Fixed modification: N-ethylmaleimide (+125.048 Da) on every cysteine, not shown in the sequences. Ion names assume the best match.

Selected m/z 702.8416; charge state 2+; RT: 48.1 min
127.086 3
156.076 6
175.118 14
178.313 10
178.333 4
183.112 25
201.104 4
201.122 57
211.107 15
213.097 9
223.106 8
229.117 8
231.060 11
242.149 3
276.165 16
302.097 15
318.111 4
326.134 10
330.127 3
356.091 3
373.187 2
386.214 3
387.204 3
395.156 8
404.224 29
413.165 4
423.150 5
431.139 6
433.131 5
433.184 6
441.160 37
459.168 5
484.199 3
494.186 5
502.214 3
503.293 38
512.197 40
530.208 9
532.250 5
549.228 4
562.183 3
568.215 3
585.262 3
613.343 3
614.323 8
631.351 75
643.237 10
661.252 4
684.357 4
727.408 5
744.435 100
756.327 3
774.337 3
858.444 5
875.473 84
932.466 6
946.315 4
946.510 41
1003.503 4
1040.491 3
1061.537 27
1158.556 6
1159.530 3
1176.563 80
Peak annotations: 175.12: y1; 201.12: a2; 211.11: b2-H2O; 229.12: b2; 231.06: int DD; 242.15: int LQ; 276.17: y2; 302.10: int DDA; 318.11: int DAM; 326.13: b3-H2O; 330.13: int VDD; 373.19: int MLQ; 386.21: y3-H2O; 404.22: y3; 441.16: b4-H2O; 459.17: b4; 502.21: a5; 503.29: y4; 512.20: b5-H2O; 530.21: b5; 613.34: y5-H2O; 614.32: y5-NH3; 631.35: y5; 643.24: b6-H2O; 661.25: b6; 727.41: y6-NH3; 744.44: y6; 756.33: b7-H2O; 774.34: b7; 858.44: y7-NH3; 875.47: y7; 946.51: y8; 1061.54: y9; 1158.56: y10-H2O; 1159.53: y10-NH3; 1176.56: y10
Call: EVDDAMLQVQTR
Chance of being right: 0.99
Precursor mass error: -2.0 ppm
Bonds covered: 10 of 11
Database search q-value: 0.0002
Neutral mass: 1403.669 Da
Residues the ladder does not order: E1-V2

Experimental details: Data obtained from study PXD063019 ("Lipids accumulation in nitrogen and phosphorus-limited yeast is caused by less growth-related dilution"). Organisms in this study: Yarrowia lipolytica and Rhodotorula toruloides. Experimental condition: strain: IFO0880; material: cells; method: label-free data-dependent acquisition, Orbitrap Fusion Lumos. The protein sample was treated with trypsin for digestion. Ions fragmented via HCD.